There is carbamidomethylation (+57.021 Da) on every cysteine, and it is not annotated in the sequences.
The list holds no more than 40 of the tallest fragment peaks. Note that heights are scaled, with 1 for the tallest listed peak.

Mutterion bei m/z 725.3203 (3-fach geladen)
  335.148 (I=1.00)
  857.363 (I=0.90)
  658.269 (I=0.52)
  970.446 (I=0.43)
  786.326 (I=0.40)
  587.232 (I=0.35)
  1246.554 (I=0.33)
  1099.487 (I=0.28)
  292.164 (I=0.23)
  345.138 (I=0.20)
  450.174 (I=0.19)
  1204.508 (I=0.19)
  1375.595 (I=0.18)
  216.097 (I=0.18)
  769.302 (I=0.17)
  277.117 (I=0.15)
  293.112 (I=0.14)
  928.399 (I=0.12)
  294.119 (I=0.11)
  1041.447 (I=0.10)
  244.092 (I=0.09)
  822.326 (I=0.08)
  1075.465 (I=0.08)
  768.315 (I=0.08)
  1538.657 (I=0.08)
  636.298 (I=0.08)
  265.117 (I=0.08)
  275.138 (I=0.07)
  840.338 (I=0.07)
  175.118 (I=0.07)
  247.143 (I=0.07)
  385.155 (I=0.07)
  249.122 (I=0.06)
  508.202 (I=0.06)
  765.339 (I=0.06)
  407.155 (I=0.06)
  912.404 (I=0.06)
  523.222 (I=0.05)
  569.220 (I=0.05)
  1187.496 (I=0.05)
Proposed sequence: YKTNEYEFEIAQAHDCR 99%
Molecular formula: C94H136N26O32S | Theoretical neutral mass: 2172.9535 Da | Share of listed intensity explained: 94% | Bond coverage: 13 of 16 | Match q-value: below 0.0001 | Order not shown by the fragments: Y1-K2, T3-E5
Peak identities:
  335.148 (I=1.00) = y2+
  857.363 (I=0.90) = y7+
  658.269 (I=0.52) = y5+
  970.446 (I=0.43) = y8+
  786.326 (I=0.40) = y6+
  587.232 (I=0.35) = y4+
  1246.554 (I=0.33) = y10+
  1099.487 (I=0.28) = y9+
  292.164 (I=0.23) = b2+
  345.138 (I=0.20) = int. TNE
  450.174 (I=0.19) = y3+
  1204.508 (I=0.19) = b9+
  1375.595 (I=0.18) = y11+
  216.097 (I=0.18) = int. TN
  769.302 (I=0.17) = y6-NH3+
  277.117 (I=0.15) = int. EF
  293.112 (I=0.14) = int. EY
  928.399 (I=0.12) = b7+
  294.119 (I=0.11) = y4++
  1041.447 (I=0.10) = ?
  244.092 (I=0.09) = int. NE
  822.326 (I=0.08) = ?
  1075.465 (I=0.08) = b8+
  768.315 (I=0.08) = y6-H2O+
  1538.657 (I=0.08) = y12+
  636.298 (I=0.08) = b5+
  265.117 (I=0.08) = int. EY-CO
  275.138 (I=0.07) = b2-NH3+
  840.338 (I=0.07) = y7-NH3+
  175.118 (I=0.07) = y1+
  247.143 (I=0.07) = ?
  385.155 (I=0.07) = y6-NH3++
  249.122 (I=0.06) = int. EF-CO
  508.202 (I=0.06) = int. TNEY
  765.339 (I=0.06) = ?
  407.155 (I=0.06) = int. NEY
  912.404 (I=0.06) = ?
  523.222 (I=0.05) = ?
  569.220 (I=0.05) = y4-H2O+
  1187.496 (I=0.05) = ?

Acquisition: The sample was prepared from Flavobacterium johnsoniae UW101. Conditions of this sample: strain: UW101; material: soluble fraction; extract: SDS-PAGE gel bands, trypsin digest. The protease here was trypsin. The data come from Orbitrap Fusion Lumos.